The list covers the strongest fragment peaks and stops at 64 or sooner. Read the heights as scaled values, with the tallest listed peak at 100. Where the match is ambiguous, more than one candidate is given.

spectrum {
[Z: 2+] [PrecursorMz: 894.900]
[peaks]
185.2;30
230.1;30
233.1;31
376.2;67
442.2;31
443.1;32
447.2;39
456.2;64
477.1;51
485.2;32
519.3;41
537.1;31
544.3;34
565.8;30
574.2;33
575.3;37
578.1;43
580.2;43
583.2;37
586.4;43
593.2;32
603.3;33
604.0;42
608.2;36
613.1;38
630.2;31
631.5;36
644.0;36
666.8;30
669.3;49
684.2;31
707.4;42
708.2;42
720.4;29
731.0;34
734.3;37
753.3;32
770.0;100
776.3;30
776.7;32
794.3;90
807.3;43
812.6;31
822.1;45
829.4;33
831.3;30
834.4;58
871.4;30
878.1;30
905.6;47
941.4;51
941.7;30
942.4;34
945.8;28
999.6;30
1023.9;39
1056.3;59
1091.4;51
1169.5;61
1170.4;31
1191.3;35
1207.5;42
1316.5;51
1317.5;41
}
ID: ITEEFLDFSESDNSR, very strong, 99%
Molecular formula: C76H113N19O31; Share of listed intensity explained: 22%; Bonds covered: 7 of 14; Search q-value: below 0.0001; Protein match: site-specific DNA-methyltransferase (adenine-specific) (Tery_4473, Q10WB4); Protein positions: 468-482; Order not shown by the fragments: I1-E4, S9-E10, S11-D12, N13-R15
Fragment annotation:
794.3: y7
376.2: y3
1169.5: y10
1056.3: y9
1316.5: y11
941.4: y8
578.1: y5
1317.5: y11 isotope
1170.4: y10 isotope
831.3: b7-NH3
776.3: y7-H2O

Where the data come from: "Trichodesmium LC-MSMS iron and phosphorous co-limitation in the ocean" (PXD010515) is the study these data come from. Material from Trichodesmium erythraeum IMS101 was analysed. Recorded for this sample: strain: IMS101. Protease for the digest: trypsin. Run on Orbitrap Fusion. Low-resolution MS/MS; allow 0.5 m/z on fragment masses.